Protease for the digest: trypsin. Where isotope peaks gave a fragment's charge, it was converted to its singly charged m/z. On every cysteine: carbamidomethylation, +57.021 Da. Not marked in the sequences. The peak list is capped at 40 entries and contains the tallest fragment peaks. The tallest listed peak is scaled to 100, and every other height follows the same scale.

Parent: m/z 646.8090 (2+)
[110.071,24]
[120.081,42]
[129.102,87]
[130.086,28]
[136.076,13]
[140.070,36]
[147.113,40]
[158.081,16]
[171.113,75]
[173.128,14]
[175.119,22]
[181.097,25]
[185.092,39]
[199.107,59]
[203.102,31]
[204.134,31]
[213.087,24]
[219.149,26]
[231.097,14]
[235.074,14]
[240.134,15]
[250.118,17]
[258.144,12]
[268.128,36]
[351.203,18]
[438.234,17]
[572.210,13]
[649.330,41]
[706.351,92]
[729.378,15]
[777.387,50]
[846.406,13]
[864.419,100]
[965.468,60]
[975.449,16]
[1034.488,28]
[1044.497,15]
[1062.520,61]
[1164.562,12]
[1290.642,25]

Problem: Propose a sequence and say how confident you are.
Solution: {"ETPTSAGPNSFGK": "99%"}

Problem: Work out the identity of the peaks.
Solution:
m/z 120.081: imm. F
m/z 129.102: y1-H2O
m/z 130.086: y1-NH3
m/z 147.113: y1
m/z 171.113: internal TP-CO
m/z 181.097: internal TP-H2O
m/z 199.107: internal TP
m/z 203.102: a2
m/z 204.134: y2
m/z 213.087: b2-H2O
m/z 231.097: b2
m/z 351.203: y3
m/z 438.234: y4
m/z 649.330: y6
m/z 706.351: y7
m/z 777.387: y8
m/z 846.406: y9-H2O
m/z 864.419: y9
m/z 965.468: y10
m/z 1062.520: y11

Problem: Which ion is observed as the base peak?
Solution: That peak, m/z 864.419, is y9: the last 9 residues (SAGPNSFGK), charge 1+.

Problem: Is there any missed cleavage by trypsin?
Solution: Zero.